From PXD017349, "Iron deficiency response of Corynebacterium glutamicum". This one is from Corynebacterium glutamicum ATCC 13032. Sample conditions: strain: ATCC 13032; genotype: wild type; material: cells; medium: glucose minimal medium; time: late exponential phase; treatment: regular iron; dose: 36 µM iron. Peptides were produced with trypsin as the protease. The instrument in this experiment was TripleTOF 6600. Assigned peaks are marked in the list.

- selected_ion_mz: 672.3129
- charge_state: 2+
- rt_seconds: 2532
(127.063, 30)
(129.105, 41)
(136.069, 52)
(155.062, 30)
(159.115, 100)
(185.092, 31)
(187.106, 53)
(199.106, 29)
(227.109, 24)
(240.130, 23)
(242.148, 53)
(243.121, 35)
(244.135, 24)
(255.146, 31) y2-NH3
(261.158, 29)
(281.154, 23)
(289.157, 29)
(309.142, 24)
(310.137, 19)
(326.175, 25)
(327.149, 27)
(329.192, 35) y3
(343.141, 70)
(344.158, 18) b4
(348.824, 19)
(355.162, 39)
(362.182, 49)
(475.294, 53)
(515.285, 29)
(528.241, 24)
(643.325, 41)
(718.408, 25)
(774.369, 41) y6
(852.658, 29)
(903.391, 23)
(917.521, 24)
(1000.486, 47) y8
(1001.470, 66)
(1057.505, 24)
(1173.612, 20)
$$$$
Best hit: GNATPEQMWGPR 90%
Chemical formula: C57H86N18O18S
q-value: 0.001
From protein: Cmt1 (cmt1, Q8NTG4)
Protein's organism: Corynebacterium glutamicum
Precursor neutral mass: 1342.611 Da